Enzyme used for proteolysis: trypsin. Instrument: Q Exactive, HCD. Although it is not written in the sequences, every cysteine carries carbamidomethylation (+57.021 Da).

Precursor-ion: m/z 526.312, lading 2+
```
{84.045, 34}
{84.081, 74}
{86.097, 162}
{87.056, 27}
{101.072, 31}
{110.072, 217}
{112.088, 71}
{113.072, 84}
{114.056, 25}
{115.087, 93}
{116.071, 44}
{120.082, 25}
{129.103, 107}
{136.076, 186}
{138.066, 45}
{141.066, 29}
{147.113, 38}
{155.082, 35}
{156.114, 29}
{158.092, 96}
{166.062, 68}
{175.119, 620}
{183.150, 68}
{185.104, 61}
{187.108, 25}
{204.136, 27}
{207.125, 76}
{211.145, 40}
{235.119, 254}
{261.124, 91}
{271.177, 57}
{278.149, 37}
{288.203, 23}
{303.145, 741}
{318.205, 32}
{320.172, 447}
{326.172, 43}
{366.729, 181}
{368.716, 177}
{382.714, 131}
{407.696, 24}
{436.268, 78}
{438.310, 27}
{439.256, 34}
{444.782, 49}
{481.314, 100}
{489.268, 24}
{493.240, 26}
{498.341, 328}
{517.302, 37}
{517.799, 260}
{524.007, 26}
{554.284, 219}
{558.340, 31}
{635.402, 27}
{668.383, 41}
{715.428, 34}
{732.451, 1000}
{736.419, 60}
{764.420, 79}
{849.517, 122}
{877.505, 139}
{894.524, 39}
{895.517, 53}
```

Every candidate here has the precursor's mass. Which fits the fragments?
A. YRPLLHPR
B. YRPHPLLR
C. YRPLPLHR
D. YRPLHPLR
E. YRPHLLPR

(B)

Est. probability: 99%
Peaks accounted for: y1 (175.12) | y2 (288.20) | y4 (498.34) | y5 (635.40) | y5^2 (318.21) | y6 (732.45) | y6^2 (366.73) | y7^2 (444.78) | b2 (320.17) | b4 (554.28) | b5^2 (326.17) | b6 (764.42) | b6^2 (382.71) | b7 (877.51) | b7^2 (439.26) | y1-17 (158.09) | y2-17 (271.18) | y4-17 (481.31) | y6-17 (715.43) | y7-17^2 (436.27) | b2-17 (303.15) | prec-18^2 (517.30) | prec-17^2 (517.80) | internal PL-28 (183.15) | internal PH-28 (207.13) | internal PL (211.15) | internal PH (235.12) | internal PHPLL (558.34) | immonium L/I (86.10) | immonium H (110.07) | immonium R-17 (112.09) | immonium Y (136.08)